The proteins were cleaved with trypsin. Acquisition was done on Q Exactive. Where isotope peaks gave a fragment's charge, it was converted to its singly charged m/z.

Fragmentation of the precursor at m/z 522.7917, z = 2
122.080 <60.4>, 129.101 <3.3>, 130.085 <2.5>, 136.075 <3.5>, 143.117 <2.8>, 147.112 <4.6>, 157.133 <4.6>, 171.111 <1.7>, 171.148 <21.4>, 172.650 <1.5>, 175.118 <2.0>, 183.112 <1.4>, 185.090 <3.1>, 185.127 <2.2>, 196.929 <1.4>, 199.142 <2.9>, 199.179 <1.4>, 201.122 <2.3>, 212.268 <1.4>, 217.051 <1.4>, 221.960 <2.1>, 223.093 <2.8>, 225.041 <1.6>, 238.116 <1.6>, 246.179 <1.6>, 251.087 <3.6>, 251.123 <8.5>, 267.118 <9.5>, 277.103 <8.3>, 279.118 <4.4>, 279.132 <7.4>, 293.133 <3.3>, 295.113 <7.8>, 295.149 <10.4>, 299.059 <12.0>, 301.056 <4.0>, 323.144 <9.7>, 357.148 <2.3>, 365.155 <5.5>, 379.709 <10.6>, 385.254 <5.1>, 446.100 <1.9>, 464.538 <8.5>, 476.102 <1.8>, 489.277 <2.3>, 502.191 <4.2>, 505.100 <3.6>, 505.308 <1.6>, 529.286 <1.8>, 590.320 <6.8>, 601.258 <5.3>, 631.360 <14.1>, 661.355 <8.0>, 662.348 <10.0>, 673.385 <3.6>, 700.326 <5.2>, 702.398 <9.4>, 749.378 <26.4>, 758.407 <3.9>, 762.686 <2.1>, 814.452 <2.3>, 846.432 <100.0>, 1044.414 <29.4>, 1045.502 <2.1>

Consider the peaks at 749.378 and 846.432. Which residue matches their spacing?
The gap is 97.054, which matches proline (P), residue mass 97.053.

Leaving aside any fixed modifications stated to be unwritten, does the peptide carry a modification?
No.

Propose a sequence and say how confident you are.
1) VVPSMDAVVK (confident)

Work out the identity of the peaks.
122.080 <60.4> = unassigned, 129.101 <3.3> = y1-H2O, 130.085 <2.5> = y1-NH3, 136.075 <3.5> = unassigned, 143.117 <2.8> = unassigned, 147.112 <4.6> = y1, 157.133 <4.6> = unassigned, 171.111 <1.7> = unassigned, 171.148 <21.4> = a2, 172.650 <1.5> = unassigned, 175.118 <2.0> = unassigned, 183.112 <1.4> = unassigned, 185.090 <3.1> = unassigned, 185.127 <2.2> = unassigned, 196.929 <1.4> = unassigned, 199.142 <2.9> = b2, 199.179 <1.4> = unassigned, 201.122 <2.3> = unassigned, 212.268 <1.4> = unassigned, 217.051 <1.4> = unassigned, 221.960 <2.1> = unassigned, 223.093 <2.8> = unassigned, 225.041 <1.6> = unassigned, 238.116 <1.6> = unassigned, 246.179 <1.6> = y2, 251.087 <3.6> = unassigned, 251.123 <8.5> = unassigned, 267.118 <9.5> = unassigned, 277.103 <8.3> = unassigned, 279.118 <4.4> = unassigned, 279.132 <7.4> = unassigned, 293.133 <3.3> = unassigned, 295.113 <7.8> = unassigned, 295.149 <10.4> = unassigned, 299.059 <12.0> = unassigned, 301.056 <4.0> = unassigned, 323.144 <9.7> = unassigned, 357.148 <2.3> = unassigned, 365.155 <5.5> = unassigned, 379.709 <10.6> = unassigned, 385.254 <5.1> = unassigned, 446.100 <1.9> = unassigned, 464.538 <8.5> = unassigned, 476.102 <1.8> = unassigned, 489.277 <2.3> = unassigned, 502.191 <4.2> = internal PSMDA, 505.100 <3.6> = unassigned, 505.308 <1.6> = unassigned, 529.286 <1.8> = unassigned, 590.320 <6.8> = unassigned, 601.258 <5.3> = internal PSMDAV, 631.360 <14.1> = unassigned, 661.355 <8.0> = unassigned, 662.348 <10.0> = y6, 673.385 <3.6> = unassigned, 700.326 <5.2> = b7, 702.398 <9.4> = unassigned, 749.378 <26.4> = y7, 758.407 <3.9> = unassigned, 762.686 <2.1> = unassigned, 814.452 <2.3> = unassigned, 846.432 <100.0> = y8, 1044.414 <29.4> = unassigned, 1045.502 <2.1> = unassigned

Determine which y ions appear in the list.
y1, y2, y6, y7 and y8.

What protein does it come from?
Protease Do-like 9 (DEGP9, Q9FL12), residues 121 to 130; number of other genes with the same peptide: 1.